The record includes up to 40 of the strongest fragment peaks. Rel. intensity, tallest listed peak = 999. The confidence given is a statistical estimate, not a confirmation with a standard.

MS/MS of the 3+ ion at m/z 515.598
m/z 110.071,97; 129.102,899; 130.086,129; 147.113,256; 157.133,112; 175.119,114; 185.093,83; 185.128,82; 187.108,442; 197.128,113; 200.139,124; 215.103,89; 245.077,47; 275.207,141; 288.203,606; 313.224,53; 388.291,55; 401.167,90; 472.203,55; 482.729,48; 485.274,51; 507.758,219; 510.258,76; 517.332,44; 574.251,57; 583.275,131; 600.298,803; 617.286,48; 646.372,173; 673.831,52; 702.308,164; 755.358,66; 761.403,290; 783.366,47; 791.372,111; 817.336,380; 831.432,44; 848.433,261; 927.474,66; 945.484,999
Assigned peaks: {"y1 +K": 147.113, "y2 +K": 275.207, "y3 +L": 388.291, "y4 +E": 517.332, "y5 +E": 646.372, "y6 +D": 761.403, "y7 +S": 848.433, "y8 +P": 945.484, "b2 +KA": 200.139, "b3 +I": 313.224, "b5 +GD": 485.274, "b6 +D": 600.298, "y1-H2O": 129.102, "y1-NH3": 130.086, "y8-H2O": 927.474, "b6-NH3": 583.275, "int. AI-CO": 157.133, "int. PS": 185.093, "int. AI": 185.128, "int. DE": 245.077, "int. IGDD": 401.167}
Potential peptides:
1. KAIGDDPSDEELKK: 99%
Modified residues: none; Molecular formula: C65H109N17O26; Matched intensity: 63%; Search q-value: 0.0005; Protein: Citrate synthase (Cs2, Q95TZ4); Order not shown by the fragments: K1-A2, G4-D5

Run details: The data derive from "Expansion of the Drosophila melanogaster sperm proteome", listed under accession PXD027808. Species: Drosophila melanogaster. Digestion: trypsin. The mass spectrometer was Q Exactive.